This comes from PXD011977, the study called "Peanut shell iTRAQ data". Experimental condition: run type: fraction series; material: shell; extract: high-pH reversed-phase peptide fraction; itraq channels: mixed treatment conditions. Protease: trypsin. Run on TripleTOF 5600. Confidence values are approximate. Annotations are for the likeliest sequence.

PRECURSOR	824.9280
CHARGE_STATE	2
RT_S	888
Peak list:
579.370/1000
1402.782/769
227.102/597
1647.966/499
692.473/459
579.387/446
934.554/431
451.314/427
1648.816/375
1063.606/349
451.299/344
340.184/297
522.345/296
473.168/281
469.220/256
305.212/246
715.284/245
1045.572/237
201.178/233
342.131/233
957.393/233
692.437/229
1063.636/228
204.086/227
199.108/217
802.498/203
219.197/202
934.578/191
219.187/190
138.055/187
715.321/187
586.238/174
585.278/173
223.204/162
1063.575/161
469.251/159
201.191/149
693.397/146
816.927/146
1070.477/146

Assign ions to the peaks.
{"451.314": "y1", "522.345": "y2", "579.370": "y3", "692.473": "y4", "934.554": "y6", "1063.606": "y7", "1402.782": "y10", "473.168": "b4", "715.284": "b6", "957.393": "b8", "1070.477": "b9", "1045.572": "y7-H2O", "340.184": "internal PEL", "305.212": "whole tag"}

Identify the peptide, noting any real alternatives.
1) MDPELENQIGAK[iTRAQ8plex] (0.99)

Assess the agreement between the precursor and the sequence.
The m/z calculates to 824.9295, so the error is -1.8 ppm.

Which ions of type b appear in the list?
b4, b6, b8 and b9.

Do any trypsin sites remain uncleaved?
Missed sites: 0.